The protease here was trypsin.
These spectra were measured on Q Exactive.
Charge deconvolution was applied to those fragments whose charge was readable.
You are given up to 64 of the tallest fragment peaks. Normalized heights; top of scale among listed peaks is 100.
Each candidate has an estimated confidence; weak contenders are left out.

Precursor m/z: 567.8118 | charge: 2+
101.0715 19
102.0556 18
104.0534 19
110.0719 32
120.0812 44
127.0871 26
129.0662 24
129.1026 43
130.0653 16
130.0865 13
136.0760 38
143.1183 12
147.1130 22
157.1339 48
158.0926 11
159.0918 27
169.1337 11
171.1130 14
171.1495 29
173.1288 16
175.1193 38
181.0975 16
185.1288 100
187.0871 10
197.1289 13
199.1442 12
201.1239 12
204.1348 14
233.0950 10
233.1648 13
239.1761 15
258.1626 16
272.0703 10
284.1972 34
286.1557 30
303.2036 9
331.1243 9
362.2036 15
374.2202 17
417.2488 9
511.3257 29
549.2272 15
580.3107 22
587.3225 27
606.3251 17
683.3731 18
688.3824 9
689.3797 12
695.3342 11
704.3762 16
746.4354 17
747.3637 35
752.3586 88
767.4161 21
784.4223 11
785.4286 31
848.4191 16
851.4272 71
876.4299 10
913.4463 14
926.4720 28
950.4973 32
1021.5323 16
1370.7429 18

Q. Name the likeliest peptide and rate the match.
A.
#1 IAVVGDYNVGK | 99%

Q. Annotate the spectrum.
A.
129.1026	y1-H2O
130.0865	y1-NH3
136.0760	imm(Y)
147.1130	y1
157.1339	a2
185.1288	b2
204.1348	y2
284.1972	b3
303.2036	y3
417.2488	y4
580.3107	y5
695.3342	y6
752.3586	y7
851.4272	y8
950.4973	y9
1021.5323	y10

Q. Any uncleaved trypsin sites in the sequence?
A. Zero.